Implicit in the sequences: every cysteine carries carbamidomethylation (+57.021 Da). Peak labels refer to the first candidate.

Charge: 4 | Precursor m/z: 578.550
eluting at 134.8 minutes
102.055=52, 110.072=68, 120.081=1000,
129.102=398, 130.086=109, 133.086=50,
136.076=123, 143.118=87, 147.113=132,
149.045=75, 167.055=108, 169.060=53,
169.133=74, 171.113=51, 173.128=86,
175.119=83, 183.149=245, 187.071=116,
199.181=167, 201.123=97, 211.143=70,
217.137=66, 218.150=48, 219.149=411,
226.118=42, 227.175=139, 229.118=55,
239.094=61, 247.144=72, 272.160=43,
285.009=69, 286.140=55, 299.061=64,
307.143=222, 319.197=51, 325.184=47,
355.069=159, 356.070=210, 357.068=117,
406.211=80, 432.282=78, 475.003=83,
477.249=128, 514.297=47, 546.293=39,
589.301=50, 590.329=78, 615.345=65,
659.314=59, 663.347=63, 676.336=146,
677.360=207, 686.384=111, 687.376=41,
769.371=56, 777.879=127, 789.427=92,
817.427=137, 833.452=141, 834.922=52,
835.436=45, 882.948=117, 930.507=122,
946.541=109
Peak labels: immonium E = 102.055; immonium F = 120.081; y1-H2O = 129.102; y1-NH3 = 130.086; y1 = 147.113; y2-NH3 = 201.123; y2 = 218.150; a2 = 219.149; b2 = 247.144; internal-VEG = 286.140; y3 = 319.197; internal-PIN = 325.184; y4 = 432.282; b5 = 546.293; y11++ = 663.347; y13-NH3++ = 769.371; y13++ = 777.879; y15++ = 882.948
Plausible peptides:
- FVEGLPINDFSREKMDLTAK as its M+1 isotope (0.90)
Modifications: none | Theoretical neutral mass: 2309.1726 Da | Cleavages seen: 8 of 19 | Protein: Malate dehydrogenase, cytoplasmic (MDH1, P40925) | Protein positions: 299-318

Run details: Source organism: Homo sapiens. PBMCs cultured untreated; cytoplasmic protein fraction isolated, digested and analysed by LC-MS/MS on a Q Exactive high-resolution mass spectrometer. Sample details: material: peripheral blood mononuclear cells; treatment: untreated control; extract: cytoplasmic proteins; method: LC-MS/MS, Q Exactive. The protease used was trypsin. Fragmentation technique: HCD.